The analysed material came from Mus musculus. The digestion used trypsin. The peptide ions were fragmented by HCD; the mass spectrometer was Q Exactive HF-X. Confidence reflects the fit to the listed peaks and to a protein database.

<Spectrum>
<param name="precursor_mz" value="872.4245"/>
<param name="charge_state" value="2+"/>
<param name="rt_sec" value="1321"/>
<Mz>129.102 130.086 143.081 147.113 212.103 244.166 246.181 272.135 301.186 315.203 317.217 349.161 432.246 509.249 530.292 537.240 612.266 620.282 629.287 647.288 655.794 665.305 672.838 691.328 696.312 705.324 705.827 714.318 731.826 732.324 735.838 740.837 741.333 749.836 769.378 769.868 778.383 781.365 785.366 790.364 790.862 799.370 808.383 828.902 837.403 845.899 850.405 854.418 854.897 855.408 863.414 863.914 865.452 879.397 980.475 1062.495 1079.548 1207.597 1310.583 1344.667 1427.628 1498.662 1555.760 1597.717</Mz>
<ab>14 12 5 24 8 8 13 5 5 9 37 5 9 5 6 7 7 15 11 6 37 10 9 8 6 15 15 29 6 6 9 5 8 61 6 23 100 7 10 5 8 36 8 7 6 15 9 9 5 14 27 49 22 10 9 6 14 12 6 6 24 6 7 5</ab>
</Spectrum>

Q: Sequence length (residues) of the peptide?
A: A total of 15 residues.

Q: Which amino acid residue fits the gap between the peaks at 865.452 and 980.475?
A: The gap comes to 115.023. The residue that fits is aspartate (D), residue mass 115.027.

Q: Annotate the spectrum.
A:
- y1, 147.11
- y2, 246.18
- y3, 317.22
- y4, 432.25
- y7, 865.45
- y8, 980.48
- y9, 1079.55
- y10, 1207.60
- y11, 1344.67
- y11^2, 672.84
- y13, 1555.76
- y13^2, 778.38
- y14^2, 828.90
- b5, 537.24
- b6, 665.31
- b8, 879.40
- b12, 1427.63
- b12^2, 714.32
- b13, 1498.66
- b13^2, 749.84
- b14, 1597.72
- b14^2, 799.37
- y1-H2O, 129.10
- y1-NH3, 130.09
- y13-H2O^2, 769.38
- y13-NH3^2, 769.87
- b6-H2O, 647.29
- b9-H2O^2, 509.25
- b13-H2O^2, 740.84
- b14-H2O^2, 790.36
- b14-NH3^2, 790.86
- parent-H2O^2, 863.41
- parent-NH3^2, 863.91
- internal-PN, 212.10
- internal-DR, 272.14
- internal-PNH, 349.16
- b13-H2O^2+i, 741.33

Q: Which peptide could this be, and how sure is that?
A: STPNHQVDRNYDAVK [99%]

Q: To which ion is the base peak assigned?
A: m/z 778.383, ion y13^2, the last 13 residues (PNHQVDRNYDAVK), charge 2+.